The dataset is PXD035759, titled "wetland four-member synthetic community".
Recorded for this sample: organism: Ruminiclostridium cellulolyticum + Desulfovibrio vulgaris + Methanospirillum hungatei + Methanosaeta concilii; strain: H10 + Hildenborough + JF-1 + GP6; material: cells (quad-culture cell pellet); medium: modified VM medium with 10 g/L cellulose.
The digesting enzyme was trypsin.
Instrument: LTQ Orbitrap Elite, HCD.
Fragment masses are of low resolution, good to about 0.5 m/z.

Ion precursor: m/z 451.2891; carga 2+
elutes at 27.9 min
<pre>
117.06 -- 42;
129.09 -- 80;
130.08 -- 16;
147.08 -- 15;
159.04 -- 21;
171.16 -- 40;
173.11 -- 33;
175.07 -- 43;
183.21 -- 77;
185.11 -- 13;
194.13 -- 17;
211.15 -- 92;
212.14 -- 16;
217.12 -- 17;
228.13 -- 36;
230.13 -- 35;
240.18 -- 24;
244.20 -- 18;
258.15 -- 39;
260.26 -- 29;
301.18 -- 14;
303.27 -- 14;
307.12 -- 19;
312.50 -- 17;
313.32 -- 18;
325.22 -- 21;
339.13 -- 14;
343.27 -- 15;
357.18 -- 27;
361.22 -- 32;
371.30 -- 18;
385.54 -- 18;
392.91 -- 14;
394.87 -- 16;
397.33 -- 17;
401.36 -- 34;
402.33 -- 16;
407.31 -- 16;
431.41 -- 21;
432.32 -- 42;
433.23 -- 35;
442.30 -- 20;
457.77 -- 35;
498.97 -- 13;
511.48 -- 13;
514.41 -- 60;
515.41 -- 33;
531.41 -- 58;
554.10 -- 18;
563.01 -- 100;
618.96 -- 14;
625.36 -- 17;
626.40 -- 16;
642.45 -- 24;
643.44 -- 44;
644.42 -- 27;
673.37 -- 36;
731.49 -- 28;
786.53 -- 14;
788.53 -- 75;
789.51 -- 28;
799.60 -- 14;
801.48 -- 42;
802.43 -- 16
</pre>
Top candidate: IGSIVATKL
Est. probability: 0.99
PTMs: none | Explained intensity: 27% | Bond coverage: 7 of 8 | Source protein: D-3-phosphoglycerate dehydrogenase (Ccel_1189, B8I0H1) | Protein positions: 151-159 | Species: Ruminiclostridium cellulolyticum | Observed mass: 900.564 Da
Marked peaks: b2 171.16, a3 230.13, b3-H2O 240.18, b3 258.15, y2 260.26, y3-H2O or a4 343.27, y3 361.22, b4 371.30, y8++ 394.87, y4 432.32, y5 531.41, b7 642.45, y7 731.49, y8 788.53, y8 13C 789.51